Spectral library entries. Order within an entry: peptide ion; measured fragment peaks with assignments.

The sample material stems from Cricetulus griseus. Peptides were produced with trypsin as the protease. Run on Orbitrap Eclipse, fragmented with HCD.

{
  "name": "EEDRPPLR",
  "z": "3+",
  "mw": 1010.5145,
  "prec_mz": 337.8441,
  "peak_mz": [110.071,112.087,120.081,129.066,129.102,130.086,136.076,142.123,147.112,171.076,175.119,187.144,188.102,199.071,216.097,243.109,247.603,256.609,317.218,319.710,327.724,344.158,376.195,377.223,381.204,385.255,389.714,398.225,432.737,440.241,448.751,449.249,454.276,482.304,512.211,553.350,664.383,681.401,796.454,806.411],
  "intensity": [92,21,44,38,100,44,21,32,83,21,64,57,19,20,53,28,21,23,52,40,30,25,40,52,29,59,22,40,31,49,65,66,82,31,50,55,35,60,26,25],
  "annotation": ["","imm R-NH3","","","","","","","","","y(1)","","","","","","","b(4)-H2O++","","y(5)++","","","","y(6)++","","y(3)","","","y(7)-H2O++","","","","","y(4)","b(4)-H2O","","","","",""]
}
Estimated confidence: almost certain

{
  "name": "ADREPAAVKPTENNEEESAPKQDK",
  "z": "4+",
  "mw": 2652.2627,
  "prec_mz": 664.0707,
  "peak_mz": [226.155,308.176,387.210,451.732,472.215,498.580,518.284,536.252,572.592,597.329,615.347,615.629,633.322,640.309,655.297,655.804,659.571,659.824,660.064,660.315,686.380,690.346,711.340,738.863,747.367,773.417,782.410,810.406,811.891,836.401,836.722,849.876,858.389,876.415,902.452,922.944,938.510,940.927,975.446,1031.490],
  "intensity": [10,20,13,10,9,8,12,9,34,9,62,11,8,13,8,12,12,23,15,12,13,23,47,9,23,27,26,100,26,8,11,19,76,15,27,8,29,10,9,19],
  "annotation": ["internal KP","y(5)++","y(7)++","y(8)++","b(4)","b(14)+++","y(4)","","y(15)+++","y(5)-H2O","y(5)","","b(12)++","b(6)","","","precursor-H2O++++","precursor-NH3++++","","","y(6)","b(13)++","b(7)","b(14)-NH3++","b(14)++","y(7)","a(8)","b(8)","b(15)++","b(23)+++","","y(15)-NH3++","y(15)++","b(16)++","y(8)","","b(9)","b(17)++","b(18)-H2O++","y(9)"]
}
Estimated confidence: almost certain